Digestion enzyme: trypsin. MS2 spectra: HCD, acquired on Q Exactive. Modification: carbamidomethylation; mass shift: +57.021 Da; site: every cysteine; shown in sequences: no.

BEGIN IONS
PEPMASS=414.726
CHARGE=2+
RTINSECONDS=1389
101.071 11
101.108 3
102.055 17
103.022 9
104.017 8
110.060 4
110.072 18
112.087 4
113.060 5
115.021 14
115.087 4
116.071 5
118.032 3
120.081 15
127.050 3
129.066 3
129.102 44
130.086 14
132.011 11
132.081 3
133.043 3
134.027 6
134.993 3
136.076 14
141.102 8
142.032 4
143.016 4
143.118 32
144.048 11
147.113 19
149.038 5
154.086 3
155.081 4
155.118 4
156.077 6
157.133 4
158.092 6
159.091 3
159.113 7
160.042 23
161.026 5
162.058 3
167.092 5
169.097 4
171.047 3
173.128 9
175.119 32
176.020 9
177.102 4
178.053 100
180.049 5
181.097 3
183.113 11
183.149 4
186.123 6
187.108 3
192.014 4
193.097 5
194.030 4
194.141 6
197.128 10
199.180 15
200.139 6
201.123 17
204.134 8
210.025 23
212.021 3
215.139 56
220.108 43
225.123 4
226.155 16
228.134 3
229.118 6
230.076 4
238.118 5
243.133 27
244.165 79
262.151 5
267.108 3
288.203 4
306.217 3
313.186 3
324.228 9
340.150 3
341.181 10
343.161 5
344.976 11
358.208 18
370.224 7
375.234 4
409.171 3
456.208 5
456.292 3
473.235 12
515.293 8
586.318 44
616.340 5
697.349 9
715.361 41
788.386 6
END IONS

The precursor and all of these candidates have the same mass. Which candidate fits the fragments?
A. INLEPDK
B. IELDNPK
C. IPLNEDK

Selected: B, IELDNPK. Counting the matched b and y ions gives 3 for A, 7 for B and 3 for C.

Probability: 99%
Assignments: 147.11 [y1]; 244.17 [y2]; 358.21 [y3]; 473.24 [y4]; 586.32 [y5]; 715.36 [y6]; 243.13 [b2]; 129.10 [y1-H2O]; 130.09 [y1-NH3]; 226.16 [y2-H2O]; 341.18 [y3-NH3]; 456.21 [y4-NH3]; 697.35 [y6-H2O]; 225.12 [b2-H2O]; 215.14 [a2]; 343.16 [internal LDN]; 101.11 [imm(K)]; 102.06 [imm(E)]